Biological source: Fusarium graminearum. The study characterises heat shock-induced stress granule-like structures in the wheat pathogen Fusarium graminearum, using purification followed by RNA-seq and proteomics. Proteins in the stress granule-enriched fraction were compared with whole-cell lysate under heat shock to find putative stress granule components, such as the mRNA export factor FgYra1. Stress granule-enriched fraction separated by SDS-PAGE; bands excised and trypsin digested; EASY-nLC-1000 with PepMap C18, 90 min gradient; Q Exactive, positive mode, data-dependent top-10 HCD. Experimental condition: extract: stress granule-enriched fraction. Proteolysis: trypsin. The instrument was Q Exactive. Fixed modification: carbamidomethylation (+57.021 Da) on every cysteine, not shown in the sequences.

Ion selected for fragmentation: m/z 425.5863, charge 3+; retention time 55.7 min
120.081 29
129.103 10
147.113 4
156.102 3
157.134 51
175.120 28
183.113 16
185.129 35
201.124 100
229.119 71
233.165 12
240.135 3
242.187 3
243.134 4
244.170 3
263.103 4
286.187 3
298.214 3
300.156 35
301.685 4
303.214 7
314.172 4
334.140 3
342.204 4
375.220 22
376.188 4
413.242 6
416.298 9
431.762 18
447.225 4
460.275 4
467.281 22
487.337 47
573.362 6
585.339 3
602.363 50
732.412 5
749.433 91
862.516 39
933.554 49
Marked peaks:
201.124: a2
749.433: y6
229.119: b2
157.134: internal-IA-CO
602.363: y5
933.554: y8
487.337: y4
862.516: y7
300.156: internal-DIA
185.129: internal-IA
120.081: F immonium
175.120: y1
467.281: y8^2
375.220: y6^2
431.762: y7^2
416.298: y3
303.214: y2
413.242: b4
732.412: y6-NH3
263.103: internal-FD
301.685: y5^2
342.204: b3
376.188: internal-LFD
447.225: internal-ALFD
286.187: y2-NH3
298.214: internal-IAL
585.339: y5-NH3
242.187: internal-LK
244.170: y4^2
334.140: internal-FDA
Assignment: IDIALFDALKR (confident, 99%)
Mods: none; Theoretical neutral mass: 1273.7394 Da; Error: -1.8 ppm; Intensity explained: 92%; Bond coverage: 9 of 10; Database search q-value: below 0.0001; Residues the ladder does not order: I1-D2